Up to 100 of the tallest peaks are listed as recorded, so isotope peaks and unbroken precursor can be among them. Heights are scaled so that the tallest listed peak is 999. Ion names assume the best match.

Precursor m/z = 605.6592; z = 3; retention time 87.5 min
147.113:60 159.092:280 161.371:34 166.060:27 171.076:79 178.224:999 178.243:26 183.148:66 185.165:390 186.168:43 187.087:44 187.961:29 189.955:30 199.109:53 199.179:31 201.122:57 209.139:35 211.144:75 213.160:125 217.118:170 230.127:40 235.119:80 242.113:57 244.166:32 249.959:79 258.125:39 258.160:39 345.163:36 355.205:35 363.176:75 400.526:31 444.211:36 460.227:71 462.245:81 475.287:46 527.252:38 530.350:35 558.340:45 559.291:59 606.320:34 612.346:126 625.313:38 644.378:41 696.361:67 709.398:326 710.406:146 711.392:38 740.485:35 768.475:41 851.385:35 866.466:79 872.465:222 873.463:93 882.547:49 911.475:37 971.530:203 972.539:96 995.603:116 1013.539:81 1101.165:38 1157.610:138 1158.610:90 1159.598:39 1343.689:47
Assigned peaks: 147.113 y1+, 475.287 y4+, 612.346 y5+, 709.398 y6+, 355.205 y6++, 872.465 y7+, 971.530 y8+, 1157.610 y9+, 1343.689 y10+, 213.160 b2+, 185.165 a2+, 363.176 int PHQ, 462.245 int PHQV, 159.092 Imm-W, 186.168 a2+ isotope, 710.406 y6+ isotope, 873.463 y7+ isotope, 972.539 y8+ isotope, 1158.610 y9+ isotope
Peptide candidates:
- IVTSAWWVYPHQVTK (prob. 99%)
Modified residues: none; Molecular formula: C88H127N21O21; Precursor error: +2.3 ppm; Bond coverage: 9 of 14; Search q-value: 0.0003

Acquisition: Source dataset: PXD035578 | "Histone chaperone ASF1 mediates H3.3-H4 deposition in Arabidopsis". In terms of species, the sample is from Arabidopsis thaliana. Sample details: strain: Col-0; method: IP-MS, 140 min gradient, Orbitrap. Enzyme used for proteolysis: trypsin. Frag. method: HCD.